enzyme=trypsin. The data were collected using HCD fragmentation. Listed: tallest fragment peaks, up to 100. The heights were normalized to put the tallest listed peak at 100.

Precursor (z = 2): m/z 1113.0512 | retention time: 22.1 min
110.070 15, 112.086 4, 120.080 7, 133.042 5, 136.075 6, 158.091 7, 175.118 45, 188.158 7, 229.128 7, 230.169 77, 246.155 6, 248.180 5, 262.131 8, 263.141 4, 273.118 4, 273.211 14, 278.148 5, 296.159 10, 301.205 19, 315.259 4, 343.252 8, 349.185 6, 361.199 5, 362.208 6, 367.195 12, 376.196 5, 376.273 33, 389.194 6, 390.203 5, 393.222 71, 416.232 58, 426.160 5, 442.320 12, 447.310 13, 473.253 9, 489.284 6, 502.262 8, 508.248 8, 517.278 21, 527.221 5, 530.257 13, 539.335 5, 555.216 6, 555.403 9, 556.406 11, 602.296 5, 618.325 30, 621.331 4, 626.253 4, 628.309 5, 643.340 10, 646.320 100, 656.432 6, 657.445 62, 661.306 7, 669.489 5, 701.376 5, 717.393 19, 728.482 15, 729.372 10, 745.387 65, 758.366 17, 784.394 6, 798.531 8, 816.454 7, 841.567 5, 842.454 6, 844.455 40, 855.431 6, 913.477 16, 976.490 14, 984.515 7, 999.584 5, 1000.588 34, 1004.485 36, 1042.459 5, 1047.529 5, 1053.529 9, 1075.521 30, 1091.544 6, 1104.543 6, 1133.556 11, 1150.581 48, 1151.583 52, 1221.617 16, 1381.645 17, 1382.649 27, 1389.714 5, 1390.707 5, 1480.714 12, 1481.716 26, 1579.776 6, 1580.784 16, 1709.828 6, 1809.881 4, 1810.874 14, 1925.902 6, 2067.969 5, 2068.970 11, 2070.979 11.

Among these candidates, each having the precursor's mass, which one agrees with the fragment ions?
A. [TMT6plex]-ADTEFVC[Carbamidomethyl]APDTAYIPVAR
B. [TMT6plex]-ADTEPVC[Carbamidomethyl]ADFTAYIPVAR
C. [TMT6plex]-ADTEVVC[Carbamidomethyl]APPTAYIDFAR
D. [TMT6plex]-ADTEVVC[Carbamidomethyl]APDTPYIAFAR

C fits best. Matches (b and y ions) = 8 for A, 9 for B, 22 for C and 18 for D.

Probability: 0.99
Fragment matches: {"b4": 646.320, "tag ion": 230.169, "y3": 393.222, "b5": 745.387, "b2": 416.232, "y10 13C": 1151.583, "y10": 1150.581, "y1": 175.118, "b6": 844.455, "b7": 1004.485, "b8": 1075.521, "a4": 618.325, "y12 13C": 1382.649, "b3": 517.278, "b1": 301.205, "a5": 717.393, "y12": 1381.645, "y11": 1221.617, "a7": 976.490, "a1": 273.211, "PPTAY internal": 530.257, "y13": 1480.714, "APPT internal": 367.195, "y10-NH3": 1133.556, "PPT internal": 296.159, "PPTAYI internal": 643.340, "y9": 1053.529, "y4": 508.248, "y1-NH3": 158.091, "imm(F)": 120.080, "y2-NH3": 229.128, "parent-NH3 2+": 1104.543, "y14": 1579.776, "imm(Y)": 136.075, "y7": 855.431, "y2": 246.155, "a3": 489.284, "y6": 784.394, "a8": 1047.529, "imm(C(cam))": 133.042, "b4-H2O": 628.309, "y3-NH3": 376.196, "PPT-H2O internal": 278.148, "imm(R-NH3)": 112.086, "y16": 1809.881, "y5": 621.331}